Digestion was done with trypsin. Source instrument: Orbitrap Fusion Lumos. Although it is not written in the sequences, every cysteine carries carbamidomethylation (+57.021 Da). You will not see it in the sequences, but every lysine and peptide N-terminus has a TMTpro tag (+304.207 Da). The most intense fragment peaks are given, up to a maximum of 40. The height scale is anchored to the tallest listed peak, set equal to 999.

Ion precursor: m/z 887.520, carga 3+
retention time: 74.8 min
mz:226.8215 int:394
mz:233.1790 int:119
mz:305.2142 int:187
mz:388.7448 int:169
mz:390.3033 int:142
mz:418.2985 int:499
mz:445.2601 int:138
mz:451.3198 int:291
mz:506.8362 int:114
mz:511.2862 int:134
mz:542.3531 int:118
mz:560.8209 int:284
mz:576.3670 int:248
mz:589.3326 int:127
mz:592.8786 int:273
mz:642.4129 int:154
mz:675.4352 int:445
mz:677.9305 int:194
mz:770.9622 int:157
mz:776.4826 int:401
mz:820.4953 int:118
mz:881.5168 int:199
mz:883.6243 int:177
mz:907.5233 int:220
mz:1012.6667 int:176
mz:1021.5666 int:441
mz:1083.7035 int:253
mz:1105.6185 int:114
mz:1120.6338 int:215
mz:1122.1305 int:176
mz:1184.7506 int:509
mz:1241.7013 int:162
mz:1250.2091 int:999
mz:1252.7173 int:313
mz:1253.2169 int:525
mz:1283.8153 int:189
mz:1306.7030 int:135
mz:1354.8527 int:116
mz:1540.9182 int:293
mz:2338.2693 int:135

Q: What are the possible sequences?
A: IGTVTMNVGEAVTAEKK - 99%

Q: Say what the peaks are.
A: 451.3198 [y1 +K] | 883.6243 [y2 +K] | 1012.6667 [y3 +E] | 506.8362 [y3 2+] | 1083.7035 [y4 +A] | 542.3531 [y4 2+] | 1184.7506 [y5 +T] | 592.8786 [y5 2+] | 1283.8153 [y6 +V] | 642.4129 [y6 2+] | 1354.8527 [y7 +A] | 677.9305 [y7 2+] | 1540.9182 [y9 +GE] | 770.9622 [y9 2+] | 820.4953 [y10 2+ +V] | 1122.1305 [y16 2+] | 418.2985 [b1 +I] | 576.3670 [b3 +GT] | 675.4352 [b4 +V] | 776.4826 [b5 +T] | 907.5233 [b6 +M] | 1021.5666 [b7 +N] | 1120.6338 [b8 +V] | 1306.7030 [b10 +GE] | 1105.6185 [b16 2+] | 390.3033 [a1] | 881.5168 [prec-H2O 3+] | 305.2142 [cleaved tag]

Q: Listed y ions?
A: y1, y2, y3, y4, y5, y6, y7, y9, y10 and y16.

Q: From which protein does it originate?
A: Large ribosomal subunit protein uL1 (rplA, Q6MJ04), residues 140 to 156.

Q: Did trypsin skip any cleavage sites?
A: 1, namely after K16.